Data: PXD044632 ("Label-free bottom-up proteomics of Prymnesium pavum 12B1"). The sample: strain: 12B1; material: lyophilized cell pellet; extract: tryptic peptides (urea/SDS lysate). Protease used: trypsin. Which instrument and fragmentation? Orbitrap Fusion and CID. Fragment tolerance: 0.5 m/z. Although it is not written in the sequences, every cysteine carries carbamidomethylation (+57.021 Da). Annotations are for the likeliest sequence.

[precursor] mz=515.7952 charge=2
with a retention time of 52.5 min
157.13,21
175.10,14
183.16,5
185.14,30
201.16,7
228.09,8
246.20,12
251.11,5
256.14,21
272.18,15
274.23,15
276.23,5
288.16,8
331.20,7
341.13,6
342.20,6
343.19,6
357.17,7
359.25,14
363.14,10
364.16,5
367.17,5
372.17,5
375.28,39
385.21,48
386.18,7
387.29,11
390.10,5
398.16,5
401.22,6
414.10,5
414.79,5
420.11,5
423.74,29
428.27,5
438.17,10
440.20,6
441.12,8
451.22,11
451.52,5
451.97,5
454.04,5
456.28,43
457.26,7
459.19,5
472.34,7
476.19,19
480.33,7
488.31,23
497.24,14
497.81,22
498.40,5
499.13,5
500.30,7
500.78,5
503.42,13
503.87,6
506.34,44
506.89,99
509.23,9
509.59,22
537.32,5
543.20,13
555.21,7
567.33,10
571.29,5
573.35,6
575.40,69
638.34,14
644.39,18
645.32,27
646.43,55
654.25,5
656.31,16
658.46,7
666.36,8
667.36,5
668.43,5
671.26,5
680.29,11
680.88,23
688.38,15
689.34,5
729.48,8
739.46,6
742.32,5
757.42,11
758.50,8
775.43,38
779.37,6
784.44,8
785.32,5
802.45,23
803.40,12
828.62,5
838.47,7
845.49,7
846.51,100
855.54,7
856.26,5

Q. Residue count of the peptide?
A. 10 amino acid residues.

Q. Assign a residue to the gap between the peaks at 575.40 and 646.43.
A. With a residue mass of 71.04, alanine (A) matches the gap of 71.03.

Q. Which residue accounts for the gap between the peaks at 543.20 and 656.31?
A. Measured gap 113.11 versus residue mass 113.08: a match to leucine or isoleucine (L/I).

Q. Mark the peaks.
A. 175.10 y1+ +R, 274.23 y2+ +V, 375.28 y3+ +T, 488.31 y4+ +I, 575.40 y5+ +S, 288.16 y5++, 646.43 y6+ +A, 775.43 y7+ +E, 846.51 y8+ +A, 423.74 y8++, 185.14 b2+ +AL, 256.14 b3+ +A, 385.21 b4+ +E, 456.28 b5+ +A, 543.20 b6+ +S, 656.31 b7+ +I, 757.42 b8+ +T, 367.17 b4-H2O+, 438.17 b5-H2O+, 638.34 b7-H2O+, 739.46 b8-H2O+, 838.47 b9-H2O+, 228.09 a3+, 729.48 a8+, 157.13 a2+ or y1-H2O+, 506.89 parent-H2O++, 386.18 b4+ isotope, 457.26 b5+ isotope

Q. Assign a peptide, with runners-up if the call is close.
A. ALAEASITVR, 99%